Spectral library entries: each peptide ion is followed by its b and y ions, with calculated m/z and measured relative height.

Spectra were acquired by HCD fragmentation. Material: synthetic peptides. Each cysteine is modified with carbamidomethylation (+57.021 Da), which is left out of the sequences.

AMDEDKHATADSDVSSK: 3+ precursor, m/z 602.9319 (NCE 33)
147.113	31	y1
203.085	29	b2
234.145	30	y2
321.177	36	y3
414.171	18	b7++
420.245	36	y4
559.260	24	y11++
622.304	31	y6
623.307	22	y12++
737.331	29	y7
802.855	100	y15++
808.368	42	y8
868.376	23	y16++
909.416	39	y9
1117.512	23	y11

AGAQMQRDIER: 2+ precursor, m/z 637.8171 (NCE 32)
129.066	19	b2
175.119	100	y1
200.103	20	b3
328.162	19	b4
408.720	9	y6++
417.246	79	y3
474.240	11	y7++
532.273	21	y4
573.788	10	y9++
587.261	10	b6
858.389	67	b8
971.473	13	b9
1100.515	46	b10

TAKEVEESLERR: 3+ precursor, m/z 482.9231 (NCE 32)
166.114	5	y2++
173.092	10	b2
175.119	42	y1
330.693	12	y5++
331.220	7	y2
395.214	8	y6++
459.736	7	y7++
509.270	42	y8++
573.791	100	y9++
637.839	86	y10++
673.357	22	y11++
918.464	5	y7

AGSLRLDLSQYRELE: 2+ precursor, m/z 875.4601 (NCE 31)
129.066	1	b2
148.060	5	y1
216.098	8	b3
261.145	7	y2
329.182	4	b4
485.283	16	b5
521.288	1	b10++
546.288	8	y4
598.367	5	b6
680.870	30	b12++
709.352	10	y5
711.373	3	y11++
713.394	100	b7
745.392	38	b13++
767.915	7	y12++
801.934	36	b14++
811.431	36	y13++
826.478	13	b8
837.410	7	y6
913.510	8	b9
924.442	17	y7
1037.526	82	y8
1041.569	19	b10
1152.553	18	y9
1204.632	7	b11
1265.637	16	y10

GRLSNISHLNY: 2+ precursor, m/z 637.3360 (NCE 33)
182.081	4	y1
214.130	4	b2
296.124	11	y2
321.190	2	b6++
327.214	1	b3
364.706	4	b7++
409.208	3	y3
414.246	1	b4
433.236	100	b8++
489.778	38	b9++
528.289	9	b5
546.267	5	y4
546.799	49	b10++
633.299	5	y5
641.373	23	b6
728.405	87	b7
860.426	1	y7
865.464	41	b8
947.458	1	y8
978.548	10	b9
1060.542	1	y9
1092.591	1	b10